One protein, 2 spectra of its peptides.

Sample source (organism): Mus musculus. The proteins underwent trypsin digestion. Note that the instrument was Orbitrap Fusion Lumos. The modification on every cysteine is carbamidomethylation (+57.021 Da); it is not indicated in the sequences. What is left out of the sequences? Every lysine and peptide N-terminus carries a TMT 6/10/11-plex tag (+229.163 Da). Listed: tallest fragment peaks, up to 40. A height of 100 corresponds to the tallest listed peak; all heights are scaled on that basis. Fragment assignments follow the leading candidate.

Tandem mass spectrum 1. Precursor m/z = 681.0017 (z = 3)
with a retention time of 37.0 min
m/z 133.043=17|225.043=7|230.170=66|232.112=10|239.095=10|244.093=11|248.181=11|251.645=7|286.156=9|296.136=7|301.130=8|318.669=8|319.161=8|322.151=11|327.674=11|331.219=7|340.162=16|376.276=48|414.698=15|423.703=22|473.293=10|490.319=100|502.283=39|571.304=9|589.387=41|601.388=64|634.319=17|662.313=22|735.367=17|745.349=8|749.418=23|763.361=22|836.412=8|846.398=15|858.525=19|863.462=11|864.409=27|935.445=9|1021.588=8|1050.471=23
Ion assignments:
376.28  y1
490.32  y2
589.39  y3
749.42  y4
863.46  y5
331.22  b1
502.28  b3
662.31  b4
763.36  b5
864.41  b6
935.45  b7
1050.47  b8
473.29  y2-NH3
745.35  b5-H2O
846.40  b6-H2O
634.32  a4
735.37  a5
836.41  a6
244.09  internal DQ
133.04  immonium C(cam)
230.17  cleaved tag
Proposed sequence: TGNCTTADQNCVNK
P(correct): 0.99

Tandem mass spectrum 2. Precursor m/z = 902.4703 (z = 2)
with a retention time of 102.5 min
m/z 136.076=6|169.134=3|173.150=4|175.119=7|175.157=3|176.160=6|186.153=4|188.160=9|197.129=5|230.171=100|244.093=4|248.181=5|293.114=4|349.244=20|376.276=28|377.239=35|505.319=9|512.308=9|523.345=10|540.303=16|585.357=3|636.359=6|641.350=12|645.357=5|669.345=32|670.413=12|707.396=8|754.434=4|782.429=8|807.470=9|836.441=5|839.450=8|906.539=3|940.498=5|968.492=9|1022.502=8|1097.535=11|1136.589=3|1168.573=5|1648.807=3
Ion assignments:
376.28  y1
505.32  y2
636.36  y3
707.40  y4
836.44  y5
1022.50  y7
377.24  b1
540.30  b2
669.35  b3
782.43  b4
839.45  b5
968.49  b6
1097.54  b7
1168.57  b8
349.24  a1
512.31  a2
641.35  a3
754.43  a4
940.50  a6
293.11  internal YE
136.08  immonium Y
230.17  cleaved tag
Proposed sequence: FYELGEEAMEK
P(correct): 0.99

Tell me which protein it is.
Potassium voltage-gated channel subfamily A member 1 (Kcna1, P16388).

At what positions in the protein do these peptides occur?
FYELGEEAMEK (119-129), TGNCTTADQNCVNK (475-488).

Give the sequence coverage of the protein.
25 of the 495 residues, or 5%.